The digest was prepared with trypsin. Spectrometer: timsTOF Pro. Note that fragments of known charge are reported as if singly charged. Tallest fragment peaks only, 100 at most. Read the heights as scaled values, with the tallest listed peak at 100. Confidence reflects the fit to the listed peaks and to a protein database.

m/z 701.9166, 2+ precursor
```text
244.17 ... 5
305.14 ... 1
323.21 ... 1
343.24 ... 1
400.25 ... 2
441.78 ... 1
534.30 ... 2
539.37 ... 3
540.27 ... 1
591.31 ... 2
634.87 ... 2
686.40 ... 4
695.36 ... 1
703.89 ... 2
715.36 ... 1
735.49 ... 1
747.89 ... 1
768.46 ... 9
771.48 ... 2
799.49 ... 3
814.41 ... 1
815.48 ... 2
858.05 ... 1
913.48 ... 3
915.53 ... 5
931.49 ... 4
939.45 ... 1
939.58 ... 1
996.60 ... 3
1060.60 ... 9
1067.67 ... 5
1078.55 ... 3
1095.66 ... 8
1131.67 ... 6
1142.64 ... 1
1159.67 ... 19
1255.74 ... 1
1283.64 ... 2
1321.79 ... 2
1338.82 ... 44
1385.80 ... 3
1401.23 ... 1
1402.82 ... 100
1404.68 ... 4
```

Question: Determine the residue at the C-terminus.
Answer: Lysine (K)

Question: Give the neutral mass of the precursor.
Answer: It is 1401.819 Da, since (m/z − 1.00728) × 2 gives that value.

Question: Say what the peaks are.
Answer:
244.17 y2
343.24 y3
400.25 y4
539.37 b5
686.40 b6
799.49 b7
1060.60 b10
1159.67 b11
735.49 b7-CH4SO
939.58 b9-CH4SO
996.60 b10-CH4SO
1095.66 b11-CH4SO
1142.64 b11-NH3
1131.67 a11
1402.82 parent

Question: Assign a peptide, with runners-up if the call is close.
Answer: RGVLLM(+15.99)LFGGVPK, near certain

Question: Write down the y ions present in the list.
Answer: y2, y3 and y4.

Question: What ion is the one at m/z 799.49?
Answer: Identity of m/z 799.49: b7 - the first 7 residues (RGVLLML), charge 1+.

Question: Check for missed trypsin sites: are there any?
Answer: Missed cleavage count: 1; located after R1.

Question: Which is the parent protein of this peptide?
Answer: DNA replication licensing factor MCM6 (Mcm6, P97311), residues 366 to 378.